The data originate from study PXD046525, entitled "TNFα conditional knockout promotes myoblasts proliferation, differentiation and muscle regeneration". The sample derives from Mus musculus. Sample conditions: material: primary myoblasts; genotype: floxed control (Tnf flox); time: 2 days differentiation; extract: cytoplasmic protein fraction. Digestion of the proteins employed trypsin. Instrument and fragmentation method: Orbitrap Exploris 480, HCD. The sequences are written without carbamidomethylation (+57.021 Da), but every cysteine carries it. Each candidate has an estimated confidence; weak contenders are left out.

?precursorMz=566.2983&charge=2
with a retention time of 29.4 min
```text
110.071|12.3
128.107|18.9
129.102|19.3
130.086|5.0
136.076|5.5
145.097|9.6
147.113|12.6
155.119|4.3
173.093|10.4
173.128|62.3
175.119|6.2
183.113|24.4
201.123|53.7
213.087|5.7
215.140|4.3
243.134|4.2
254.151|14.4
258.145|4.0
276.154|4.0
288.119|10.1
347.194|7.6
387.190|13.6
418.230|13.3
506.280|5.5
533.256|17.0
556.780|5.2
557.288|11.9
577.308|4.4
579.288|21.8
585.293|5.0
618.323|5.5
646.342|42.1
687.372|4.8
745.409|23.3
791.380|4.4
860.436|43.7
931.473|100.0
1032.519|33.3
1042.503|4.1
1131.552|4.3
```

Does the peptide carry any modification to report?
Affirmative: deamidation on N7.

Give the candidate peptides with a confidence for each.
VTADVIN[+0.9840]AAEK
Confidence in the match: 99%

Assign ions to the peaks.
147.11 y1+, 276.15 y2+, 347.19 y3+, 418.23 y4+, 533.26 y5+, 646.34 y6+, 745.41 y7+, 860.44 y8+, 931.47 y9+, 1032.52 y10+, 201.12 b2+, 387.19 b4+, 129.10 y1-H2O+, 130.09 y1-NH3+, 258.15 y2-H2O+, 183.11 b2-H2O+, 254.15 b3-H2O+, 173.13 a2+, 557.29 prec-H2O++, 145.10 internal TA-CO, 173.09 internal TA, 288.12 internal TAD

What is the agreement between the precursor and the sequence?
Calculated m/z 566.2982 implies an error of +0.1 ppm.

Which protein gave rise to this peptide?
D-3-phosphoglycerate dehydrogenase (Phgdh, Q61753), residues 59 to 69.

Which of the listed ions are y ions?
y1, y2, y3, y4, y5, y6, y7, y8, y9 and y10.